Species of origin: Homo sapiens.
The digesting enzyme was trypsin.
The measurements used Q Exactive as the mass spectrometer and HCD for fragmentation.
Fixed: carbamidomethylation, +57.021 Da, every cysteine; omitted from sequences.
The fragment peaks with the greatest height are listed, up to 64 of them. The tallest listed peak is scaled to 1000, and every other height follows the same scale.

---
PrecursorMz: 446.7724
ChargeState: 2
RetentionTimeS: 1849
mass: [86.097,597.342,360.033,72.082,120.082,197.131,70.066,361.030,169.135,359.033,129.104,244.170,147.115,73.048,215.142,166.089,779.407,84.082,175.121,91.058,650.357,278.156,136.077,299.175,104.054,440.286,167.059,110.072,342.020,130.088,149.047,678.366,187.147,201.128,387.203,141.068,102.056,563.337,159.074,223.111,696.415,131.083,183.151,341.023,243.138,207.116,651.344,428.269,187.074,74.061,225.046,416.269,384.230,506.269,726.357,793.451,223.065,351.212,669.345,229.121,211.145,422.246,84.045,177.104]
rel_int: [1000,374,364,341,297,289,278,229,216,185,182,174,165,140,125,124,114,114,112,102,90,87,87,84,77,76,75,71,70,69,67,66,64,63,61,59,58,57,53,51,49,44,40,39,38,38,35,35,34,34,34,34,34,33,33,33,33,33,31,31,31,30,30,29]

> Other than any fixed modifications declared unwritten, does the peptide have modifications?
No, none to report.

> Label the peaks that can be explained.
175.12: y_1, 387.20: y_3, 597.34: y_5, 299.18: y_5²⁺, 696.42: y_6, 197.13: b_2, 169.14: a_2, 70.07: immonium P, 72.08: immonium V, 86.10: immonium L/I

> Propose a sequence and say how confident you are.
VPVPLPDR
Estimated probability: 0.95